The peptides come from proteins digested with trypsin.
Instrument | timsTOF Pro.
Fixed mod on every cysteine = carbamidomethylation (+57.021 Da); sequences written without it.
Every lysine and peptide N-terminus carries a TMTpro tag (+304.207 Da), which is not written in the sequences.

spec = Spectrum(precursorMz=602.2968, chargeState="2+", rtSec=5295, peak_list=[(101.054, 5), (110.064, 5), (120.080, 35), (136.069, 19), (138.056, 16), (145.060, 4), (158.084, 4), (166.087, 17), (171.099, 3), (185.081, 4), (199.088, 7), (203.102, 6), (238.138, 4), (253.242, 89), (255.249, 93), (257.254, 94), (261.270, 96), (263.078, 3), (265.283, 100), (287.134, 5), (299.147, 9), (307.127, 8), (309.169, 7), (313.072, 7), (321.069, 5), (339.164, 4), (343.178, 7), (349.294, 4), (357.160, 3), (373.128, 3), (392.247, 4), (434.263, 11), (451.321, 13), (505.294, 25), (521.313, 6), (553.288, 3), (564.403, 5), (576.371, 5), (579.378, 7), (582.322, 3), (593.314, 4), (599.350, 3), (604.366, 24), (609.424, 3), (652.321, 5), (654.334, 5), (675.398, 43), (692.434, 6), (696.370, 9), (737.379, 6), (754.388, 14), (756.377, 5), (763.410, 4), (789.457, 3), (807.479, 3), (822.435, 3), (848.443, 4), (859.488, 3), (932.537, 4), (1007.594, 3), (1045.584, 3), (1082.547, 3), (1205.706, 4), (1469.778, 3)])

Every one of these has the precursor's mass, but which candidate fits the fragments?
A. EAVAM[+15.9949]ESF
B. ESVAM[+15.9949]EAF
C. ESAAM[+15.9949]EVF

Candidate A. Count the b and y ions that match: 6 for A, 2 for B and 2 for C.

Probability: 0.99
Ions assigned:
120.08,imm. F
166.09,y1
434.26,b1
505.29,b2
576.37,a3
604.37,b3
675.40,b4
822.44,b5